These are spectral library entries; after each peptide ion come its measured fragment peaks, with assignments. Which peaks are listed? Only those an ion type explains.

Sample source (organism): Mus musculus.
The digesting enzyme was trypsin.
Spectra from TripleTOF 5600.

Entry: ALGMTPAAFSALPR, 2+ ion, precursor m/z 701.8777
- 929.521|1.00 <y9+>
- 1030.564|0.28 <y10+>
- 1218.647|0.16 <y12+>
- 474.233|0.14 <b5+>
- 692.870|0.12 <p-H2O++>
- 690.398|0.09 <y6+>
- 543.321|0.06 <y5+>
- 290.117|0.05 <internal GMT>
- 1161.591|0.04 <y11+>
- 385.255|0.04 <y3+>
- 157.131|0.04 <a2+>
- 761.417|0.03 <y7+>
- 240.134|0.03 <internal PAA>
- 860.442|0.02 <b9+>
- 1143.588|0.02 <y11-H2O+>
- 1200.608|0.02 <y12-H2O+>
Confidence: 99%